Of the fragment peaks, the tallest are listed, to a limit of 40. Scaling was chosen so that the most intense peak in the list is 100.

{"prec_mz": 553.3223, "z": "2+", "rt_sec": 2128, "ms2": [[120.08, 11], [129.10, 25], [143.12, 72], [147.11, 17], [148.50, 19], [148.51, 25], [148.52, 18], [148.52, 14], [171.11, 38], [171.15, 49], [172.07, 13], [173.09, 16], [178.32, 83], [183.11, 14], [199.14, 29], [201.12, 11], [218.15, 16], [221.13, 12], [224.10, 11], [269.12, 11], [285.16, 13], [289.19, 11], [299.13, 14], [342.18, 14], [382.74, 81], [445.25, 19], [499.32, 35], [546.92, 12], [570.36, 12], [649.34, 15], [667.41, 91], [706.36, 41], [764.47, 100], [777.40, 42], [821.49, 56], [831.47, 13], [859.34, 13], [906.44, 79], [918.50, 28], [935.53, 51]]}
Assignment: AVNGPPAPLAAK
Confidence: very strong
Competing matches: -
PTMs: none
Formula: C50H84N14O14
Precursor error: +0.8 ppm
Intensity explained: 56%
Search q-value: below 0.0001
Neutral mass: 1104.630 Da
Order not shown by the fragments: A1-V2, P8-L9
Assignments: 129.10 = y1-H2O+; 143.12 = a2+; 147.11 = y1+; 171.11 = b2+; 172.07 = NG internal; 201.12 = y2-NH3+; 218.15 = y2+; 269.12 = NGP internal; 285.16 = b3+; 289.19 = y3+; 342.18 = b4+; 382.74 = y8++; 499.32 = y5+; 570.36 = y6+; 667.41 = y7+; 764.47 = y8+; 821.49 = y9+; 918.50 = y10-NH3+; 935.53 = y10+

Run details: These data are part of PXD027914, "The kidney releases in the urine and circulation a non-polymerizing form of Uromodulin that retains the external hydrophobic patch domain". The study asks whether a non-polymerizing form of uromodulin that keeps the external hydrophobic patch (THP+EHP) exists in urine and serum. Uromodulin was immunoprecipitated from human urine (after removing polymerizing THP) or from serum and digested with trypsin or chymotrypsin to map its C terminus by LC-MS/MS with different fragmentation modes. Sample details: organism: Homo sapiens; method: Orbitrap Fusion Lumos, trypsin digest, EThcD. The peptides come from proteins digested with trypsin. The spectra were recorded with HCD fragmentation.